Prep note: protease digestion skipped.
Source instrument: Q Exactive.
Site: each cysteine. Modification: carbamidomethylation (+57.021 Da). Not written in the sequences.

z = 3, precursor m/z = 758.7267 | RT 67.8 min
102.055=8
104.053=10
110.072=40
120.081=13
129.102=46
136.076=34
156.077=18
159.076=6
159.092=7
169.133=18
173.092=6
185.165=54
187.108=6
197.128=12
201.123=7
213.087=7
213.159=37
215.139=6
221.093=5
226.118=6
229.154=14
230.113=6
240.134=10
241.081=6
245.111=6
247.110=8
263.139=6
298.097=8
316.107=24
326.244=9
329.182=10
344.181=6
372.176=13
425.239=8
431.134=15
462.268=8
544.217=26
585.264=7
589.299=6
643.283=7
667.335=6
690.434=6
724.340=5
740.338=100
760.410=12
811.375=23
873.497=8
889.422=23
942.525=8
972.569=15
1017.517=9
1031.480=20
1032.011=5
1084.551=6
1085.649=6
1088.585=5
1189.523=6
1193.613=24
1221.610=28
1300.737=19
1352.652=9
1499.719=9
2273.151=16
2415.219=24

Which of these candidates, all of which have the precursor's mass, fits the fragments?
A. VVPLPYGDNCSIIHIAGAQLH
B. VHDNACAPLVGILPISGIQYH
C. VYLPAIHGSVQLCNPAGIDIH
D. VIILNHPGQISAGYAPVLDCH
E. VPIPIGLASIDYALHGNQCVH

VIILNHPGQISAGYAPVLDCH, option D. b and y ion matches: 2 for A, 1 for B, 2 for C, 14 for D and 2 for E.

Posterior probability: 99%
Assigned peaks: 740.338: y6, 185.165: a2, 110.072: immonium H, 213.159: b2, 136.076: immonium Y, 544.217: y4, 316.107: y2, 811.375: y7, 1300.737: b13, 169.133: PV-CO internal, 156.077: y1, 431.134: y3, 972.569: b9, 197.128: PV internal, 329.182: QIS internal, 326.244: b3, 425.239: PVLD internal, 298.097: y2-H2O, 201.123: IS internal, 643.283: y5, 159.076: SA internal, 1085.649: b10, 1189.523: y11, 690.434: b6, 221.093: GY internal